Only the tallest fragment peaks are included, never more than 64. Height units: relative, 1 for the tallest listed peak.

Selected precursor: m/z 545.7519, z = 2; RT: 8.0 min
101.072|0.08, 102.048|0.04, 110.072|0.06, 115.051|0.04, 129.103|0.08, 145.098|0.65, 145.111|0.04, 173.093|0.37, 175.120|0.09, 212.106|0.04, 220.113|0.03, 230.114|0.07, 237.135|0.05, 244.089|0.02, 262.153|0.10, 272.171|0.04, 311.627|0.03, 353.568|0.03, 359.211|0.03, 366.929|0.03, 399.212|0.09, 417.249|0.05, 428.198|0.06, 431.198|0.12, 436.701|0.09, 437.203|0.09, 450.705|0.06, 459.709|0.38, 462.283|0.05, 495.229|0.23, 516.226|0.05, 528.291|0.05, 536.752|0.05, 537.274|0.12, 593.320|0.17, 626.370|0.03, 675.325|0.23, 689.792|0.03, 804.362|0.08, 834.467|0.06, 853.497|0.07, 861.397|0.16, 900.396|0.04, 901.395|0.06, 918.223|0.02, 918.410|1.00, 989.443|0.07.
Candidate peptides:
  TAGGEEFHSR: 99%
Formula: C45H67N15O17 | Monoisotopic mass: 1089.4839 Da | Bond coverage: 8 of 9 | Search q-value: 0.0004 | Measured neutral mass: 1089.489 Da
Ion assignments:
110.072: imm(H)
115.051: GG internal
145.098: a2
173.093: b2
175.120: y1
212.106: b3-H2O
230.114: b3
262.153: y2
399.212: y3
431.198: y7++
450.705: y8-H2O++
459.709: y8++
495.229: y9++
536.752: prec-H2O++
675.325: y5
804.362: y6
861.397: y7
900.396: y8-H2O
918.410: y8
989.443: y9

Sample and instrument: The material is from Desulfofundulus sp. TPOSR. The sample: strain: TPOSR (DSM 110707); genome: GCF_011393055.1; material: cells; treatment: methanol (20 mM) as electron donor; time: mid-exponential phase. Protein cleavage by trypsin. Mass spectrometer: Orbitrap Exploris 480. Fragmentation method: HCD.